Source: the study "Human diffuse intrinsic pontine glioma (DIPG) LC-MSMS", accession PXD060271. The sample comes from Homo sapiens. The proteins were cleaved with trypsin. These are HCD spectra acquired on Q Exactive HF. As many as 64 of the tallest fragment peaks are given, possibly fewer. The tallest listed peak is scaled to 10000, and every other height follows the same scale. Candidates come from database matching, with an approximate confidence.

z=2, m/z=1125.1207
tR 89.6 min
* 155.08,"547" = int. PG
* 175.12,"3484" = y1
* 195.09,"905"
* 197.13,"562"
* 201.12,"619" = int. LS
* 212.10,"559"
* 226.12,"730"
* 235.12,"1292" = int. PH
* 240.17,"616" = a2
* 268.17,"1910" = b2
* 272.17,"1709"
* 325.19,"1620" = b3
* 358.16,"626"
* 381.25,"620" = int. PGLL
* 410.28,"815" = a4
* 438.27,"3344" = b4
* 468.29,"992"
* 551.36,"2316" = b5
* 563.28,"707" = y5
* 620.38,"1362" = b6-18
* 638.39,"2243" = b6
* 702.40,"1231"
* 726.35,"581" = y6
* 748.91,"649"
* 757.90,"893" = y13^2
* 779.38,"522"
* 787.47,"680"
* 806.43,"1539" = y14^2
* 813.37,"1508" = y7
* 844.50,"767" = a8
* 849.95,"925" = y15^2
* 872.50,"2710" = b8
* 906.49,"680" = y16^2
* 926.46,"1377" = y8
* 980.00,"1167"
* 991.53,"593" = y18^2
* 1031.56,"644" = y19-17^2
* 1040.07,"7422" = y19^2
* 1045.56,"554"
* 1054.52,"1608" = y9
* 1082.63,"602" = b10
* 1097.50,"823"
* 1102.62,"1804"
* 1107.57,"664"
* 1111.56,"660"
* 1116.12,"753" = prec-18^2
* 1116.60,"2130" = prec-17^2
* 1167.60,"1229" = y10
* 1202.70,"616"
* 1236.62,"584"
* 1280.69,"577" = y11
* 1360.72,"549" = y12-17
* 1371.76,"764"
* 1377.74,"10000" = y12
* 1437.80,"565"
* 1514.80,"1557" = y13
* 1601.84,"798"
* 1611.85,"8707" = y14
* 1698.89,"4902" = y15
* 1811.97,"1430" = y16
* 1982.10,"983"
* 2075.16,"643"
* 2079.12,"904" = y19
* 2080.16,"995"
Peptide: (cam)-IPGLLSPHPLLQLSYTATDR (85%)
Mods: carbamidomethylation on the N-terminus
Elemental formula: C102H165N27O30
Source protein: Fatty acid synthase (FASN, P49327)
Precursor neutral mass: 2248.227 Da
Order taken from the database: T16-D19